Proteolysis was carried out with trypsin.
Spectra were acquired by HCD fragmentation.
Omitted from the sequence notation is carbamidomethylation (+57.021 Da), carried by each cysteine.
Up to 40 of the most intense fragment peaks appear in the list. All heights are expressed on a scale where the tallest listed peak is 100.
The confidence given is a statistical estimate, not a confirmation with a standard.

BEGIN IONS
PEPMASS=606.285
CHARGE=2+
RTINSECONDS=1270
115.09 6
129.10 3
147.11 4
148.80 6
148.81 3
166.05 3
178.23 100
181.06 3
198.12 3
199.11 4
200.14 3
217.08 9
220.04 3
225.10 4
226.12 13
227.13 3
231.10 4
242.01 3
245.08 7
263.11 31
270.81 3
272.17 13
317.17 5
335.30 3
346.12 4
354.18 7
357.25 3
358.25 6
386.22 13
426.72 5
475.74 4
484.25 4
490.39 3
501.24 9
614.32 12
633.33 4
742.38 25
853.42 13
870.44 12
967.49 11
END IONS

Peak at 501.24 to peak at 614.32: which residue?
The distance between the peaks is 113.08, which fits the residue mass of leucine or isoleucine (L/I), 113.08.

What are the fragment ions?
272.17 -> y(2) | 386.22 -> y(3) | 501.24 -> y(4) | 614.32 -> y(5) | 742.38 -> y(6) | 870.44 -> y(7) | 967.49 -> y(8) | 484.25 -> y(8)(2+) | 245.08 -> b(2) | 853.42 -> y(7)-17 | 426.72 -> y(7)-18(2+) | 475.74 -> y(8)-17(2+) | 217.08 -> a(2) | 354.18 -> int. PQQ

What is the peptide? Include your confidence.
DEPQQLDNPR
Match probability: 0.99